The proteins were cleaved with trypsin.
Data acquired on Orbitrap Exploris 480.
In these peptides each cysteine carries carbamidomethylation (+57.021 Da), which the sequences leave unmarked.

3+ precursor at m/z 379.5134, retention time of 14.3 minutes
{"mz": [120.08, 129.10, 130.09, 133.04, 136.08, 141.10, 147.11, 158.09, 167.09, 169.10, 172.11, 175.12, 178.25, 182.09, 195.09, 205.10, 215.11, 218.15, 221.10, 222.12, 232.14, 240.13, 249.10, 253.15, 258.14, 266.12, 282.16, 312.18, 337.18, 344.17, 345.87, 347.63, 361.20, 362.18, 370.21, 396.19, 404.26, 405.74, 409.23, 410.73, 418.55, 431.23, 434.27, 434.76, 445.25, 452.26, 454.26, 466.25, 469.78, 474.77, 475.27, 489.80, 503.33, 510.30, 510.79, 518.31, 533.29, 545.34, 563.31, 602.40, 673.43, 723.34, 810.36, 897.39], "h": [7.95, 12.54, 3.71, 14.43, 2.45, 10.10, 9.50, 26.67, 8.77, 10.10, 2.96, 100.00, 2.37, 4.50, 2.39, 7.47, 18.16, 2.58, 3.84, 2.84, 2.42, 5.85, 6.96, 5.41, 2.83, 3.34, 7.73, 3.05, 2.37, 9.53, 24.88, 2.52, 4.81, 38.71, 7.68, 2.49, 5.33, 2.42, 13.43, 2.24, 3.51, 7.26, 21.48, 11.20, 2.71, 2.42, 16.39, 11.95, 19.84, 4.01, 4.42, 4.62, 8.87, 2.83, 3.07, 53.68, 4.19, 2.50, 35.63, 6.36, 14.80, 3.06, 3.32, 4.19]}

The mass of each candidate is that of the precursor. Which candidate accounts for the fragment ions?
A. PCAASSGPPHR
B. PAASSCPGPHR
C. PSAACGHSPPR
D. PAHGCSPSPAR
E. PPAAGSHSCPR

B, sequence PAASSCPGPHR. Matched ions (b and y): 5 for A, 11 for B, 2 for C, 4 for D and 2 for E.

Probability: 0.99
Assignments:
133.04 immonium C(cam)
141.10 a2
158.09 y1-NH3
169.10 b2
175.12 y1
222.12 b3-H2O
240.13 b3
282.16 y5²⁺
312.18 y2
396.19 b5-H2O
409.23 y3
466.25 y4
563.31 y5
723.34 y6
810.36 y7
897.39 y8